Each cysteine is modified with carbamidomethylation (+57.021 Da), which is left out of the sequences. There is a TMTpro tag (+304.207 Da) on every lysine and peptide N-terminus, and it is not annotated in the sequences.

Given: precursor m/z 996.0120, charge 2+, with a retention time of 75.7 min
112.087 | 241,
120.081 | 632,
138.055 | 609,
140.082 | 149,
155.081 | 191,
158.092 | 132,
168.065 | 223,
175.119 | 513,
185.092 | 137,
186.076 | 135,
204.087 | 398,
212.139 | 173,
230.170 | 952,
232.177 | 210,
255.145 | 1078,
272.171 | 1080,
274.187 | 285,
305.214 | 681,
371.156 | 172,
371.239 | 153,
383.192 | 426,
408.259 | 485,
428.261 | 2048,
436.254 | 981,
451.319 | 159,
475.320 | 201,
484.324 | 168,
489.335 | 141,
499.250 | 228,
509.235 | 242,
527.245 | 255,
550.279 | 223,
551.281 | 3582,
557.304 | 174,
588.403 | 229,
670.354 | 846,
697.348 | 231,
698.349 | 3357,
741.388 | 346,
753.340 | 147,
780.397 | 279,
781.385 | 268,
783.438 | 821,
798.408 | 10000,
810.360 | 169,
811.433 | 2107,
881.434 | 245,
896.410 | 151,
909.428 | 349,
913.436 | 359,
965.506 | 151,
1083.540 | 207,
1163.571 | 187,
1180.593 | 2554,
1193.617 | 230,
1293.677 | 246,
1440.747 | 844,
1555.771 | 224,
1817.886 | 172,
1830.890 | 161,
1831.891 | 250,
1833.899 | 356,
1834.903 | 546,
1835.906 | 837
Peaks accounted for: {"175.119": "y1", "272.171": "y2", "371.239": "y3", "428.261": "y4", "557.304": "y5", "741.388": "y7", "798.408": "y8", "913.436": "y9", "1083.540": "y11", "1180.593": "y12", "1293.677": "y13", "1440.747": "y14", "1555.771": "y15", "436.254": "b1", "551.281": "b2", "698.349": "b3", "811.433": "b4", "965.506": "b6", "1193.617": "b8", "158.092": "y1-NH3", "255.145": "y2-NH3", "780.397": "y8-H2O", "781.385": "y8-NH3", "896.410": "y9-NH3", "1163.571": "y12-NH3", "408.259": "a1", "670.354": "a3", "783.438": "a4", "155.081": "internal PG", "185.092": "internal PS", "371.156": "internal GPSE", "383.192": "internal PGID", "112.087": "imm. R-NH3", "120.081": "imm. F", "305.214": "whole tag"}
What it could be: {"MDFIPGIDGPSEGVPR": 0.99}
PTMs: only the fixed ones
Elemental formula: C82[13C]7H140N20[15N]2O27S
Matched intensity: 81%
Cleavages seen: 14 of 15
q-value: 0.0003
Residues the ladder does not order: P10-S11

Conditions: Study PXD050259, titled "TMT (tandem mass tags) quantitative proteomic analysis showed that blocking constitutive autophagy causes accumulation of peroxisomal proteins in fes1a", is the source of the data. Source organism: Arabidopsis thaliana. Sample conditions: material: seedlings; medium: MS solid medium. Peptides were generated by digestion with trypsin. Mass spectrometer: Q Exactive HF. Fragmentation method: HCD.